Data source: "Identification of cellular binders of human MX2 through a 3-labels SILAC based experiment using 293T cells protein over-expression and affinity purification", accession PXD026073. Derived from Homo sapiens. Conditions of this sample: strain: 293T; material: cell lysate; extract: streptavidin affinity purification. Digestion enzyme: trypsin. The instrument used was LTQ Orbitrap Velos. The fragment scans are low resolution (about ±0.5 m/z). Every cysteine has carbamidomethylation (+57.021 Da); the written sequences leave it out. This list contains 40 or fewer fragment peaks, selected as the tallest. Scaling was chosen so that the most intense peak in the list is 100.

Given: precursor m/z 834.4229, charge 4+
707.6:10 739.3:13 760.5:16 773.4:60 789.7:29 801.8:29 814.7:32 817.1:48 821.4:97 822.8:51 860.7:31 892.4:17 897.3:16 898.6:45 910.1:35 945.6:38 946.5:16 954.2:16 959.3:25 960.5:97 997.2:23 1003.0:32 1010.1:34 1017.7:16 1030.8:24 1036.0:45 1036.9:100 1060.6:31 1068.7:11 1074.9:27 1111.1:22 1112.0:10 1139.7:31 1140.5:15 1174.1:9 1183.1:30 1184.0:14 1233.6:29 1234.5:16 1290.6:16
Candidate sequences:
- INTQWLLTSGTTEANAWK[GG]STLVGHDTFTK	0.65
- INTQWLLTSGTTEANAWKSTLVGHDTFTK[GG]	0.10
Precursor neutral mass: 3333.662 Da
Fragment ions under the best match: 1017.7 is y9; 910.1 is y15^2; 945.6 is y16^2; 1010.1 is y17^2; 1060.6 is y18^2; 707.6 is y18^3; 1111.1 is y19^2; 1139.7 is y20^2; 1183.1 is y21^2; 1233.6 is y22^2; 822.8 is y22^3; 1290.6 is y23^2; 860.7 is y23^3; 960.5 is y25^3; 1003.0 is y26^3; 1074.9 is y28^3; 739.3 is b6-17